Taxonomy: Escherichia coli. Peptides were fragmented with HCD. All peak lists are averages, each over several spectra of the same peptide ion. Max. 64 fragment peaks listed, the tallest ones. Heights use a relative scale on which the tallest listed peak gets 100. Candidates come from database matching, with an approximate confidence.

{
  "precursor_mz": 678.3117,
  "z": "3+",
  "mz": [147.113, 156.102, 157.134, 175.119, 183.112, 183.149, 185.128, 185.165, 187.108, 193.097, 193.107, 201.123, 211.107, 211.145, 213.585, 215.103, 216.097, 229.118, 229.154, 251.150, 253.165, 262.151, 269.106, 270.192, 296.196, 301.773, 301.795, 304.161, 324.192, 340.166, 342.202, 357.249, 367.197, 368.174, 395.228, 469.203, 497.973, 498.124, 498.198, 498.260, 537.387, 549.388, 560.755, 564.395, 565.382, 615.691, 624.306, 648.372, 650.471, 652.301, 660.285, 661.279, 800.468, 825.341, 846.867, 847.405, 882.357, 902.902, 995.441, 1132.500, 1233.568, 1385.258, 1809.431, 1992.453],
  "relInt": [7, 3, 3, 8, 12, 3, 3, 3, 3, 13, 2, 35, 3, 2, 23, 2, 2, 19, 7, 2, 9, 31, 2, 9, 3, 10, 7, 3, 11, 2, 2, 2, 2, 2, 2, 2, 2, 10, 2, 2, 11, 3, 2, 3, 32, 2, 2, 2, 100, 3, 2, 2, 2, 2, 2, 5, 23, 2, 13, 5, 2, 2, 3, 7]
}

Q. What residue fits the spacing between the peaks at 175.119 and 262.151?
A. The spacing comes out at 87.032. That corresponds to serine (S), residue mass 87.032.

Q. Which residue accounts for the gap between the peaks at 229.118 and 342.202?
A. The gap equals 113.084 and corresponds to leucine or isoleucine (L/I), which has a residue mass of 113.084.

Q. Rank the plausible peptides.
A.
* EVLATNGDTHLGGEDFDSR | 99%

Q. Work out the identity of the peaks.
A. 175.119 = y1 | 201.123 = a2 | 211.107 = b2-18 | 229.118 = b2 | 262.151 = y2 | 324.192 = b3-18 | 342.202 = b3 | 395.228 = b4-18 | 624.306 = b13-18^2 | 825.341 = y7 | 882.357 = y8 | 902.902 = y17^2 | 995.441 = y9 | 1132.500 = y10